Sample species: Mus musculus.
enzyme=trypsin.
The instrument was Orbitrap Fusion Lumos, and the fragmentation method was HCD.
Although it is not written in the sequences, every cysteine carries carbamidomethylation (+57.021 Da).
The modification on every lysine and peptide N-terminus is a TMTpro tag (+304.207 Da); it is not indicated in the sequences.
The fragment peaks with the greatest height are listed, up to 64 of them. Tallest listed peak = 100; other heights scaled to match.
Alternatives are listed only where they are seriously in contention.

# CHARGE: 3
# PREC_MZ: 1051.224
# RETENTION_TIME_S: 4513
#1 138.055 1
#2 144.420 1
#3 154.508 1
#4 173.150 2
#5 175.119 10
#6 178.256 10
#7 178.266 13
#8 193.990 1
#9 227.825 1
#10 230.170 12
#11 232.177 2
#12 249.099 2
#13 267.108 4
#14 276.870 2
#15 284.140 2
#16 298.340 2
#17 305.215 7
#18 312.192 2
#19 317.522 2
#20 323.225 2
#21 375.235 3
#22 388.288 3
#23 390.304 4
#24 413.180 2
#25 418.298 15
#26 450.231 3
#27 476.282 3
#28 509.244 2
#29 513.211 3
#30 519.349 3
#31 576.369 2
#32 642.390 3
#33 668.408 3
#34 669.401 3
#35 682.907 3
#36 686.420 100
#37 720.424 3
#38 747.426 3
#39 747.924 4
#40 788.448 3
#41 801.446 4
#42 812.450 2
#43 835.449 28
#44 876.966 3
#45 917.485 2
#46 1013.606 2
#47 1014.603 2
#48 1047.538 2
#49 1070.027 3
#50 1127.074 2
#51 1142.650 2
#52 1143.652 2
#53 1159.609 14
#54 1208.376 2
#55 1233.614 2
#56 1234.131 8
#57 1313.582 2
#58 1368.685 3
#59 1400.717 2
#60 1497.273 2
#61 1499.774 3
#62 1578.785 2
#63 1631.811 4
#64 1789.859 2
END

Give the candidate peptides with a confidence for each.
LTGSGDPKEEEEEELVDPLTTVR
Reliability: confident, 99%

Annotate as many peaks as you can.
175.119 → y1
375.235 → y3
476.282 → y4
686.420 → y6
801.446 → y7
1013.606 → y9
1142.650 → y10
1400.717 → y12
418.298 → b1
519.349 → b2
576.369 → b3
720.424 → b5
835.449 → b6
682.907 → b8++
747.426 → b9++
1070.027 → b14++
1233.614 → b17++
668.408 → y6-H2O
669.401 → y6-NH3
390.304 → a1
312.192 → int. PLT
788.448 → int. PKEE
917.485 → int. PKEEE
305.215 → intact tag
747.924 → b9++ 13C
1014.603 → y9 13C
1143.652 → y10 13C

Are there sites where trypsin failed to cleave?
1, C-terminal to K8.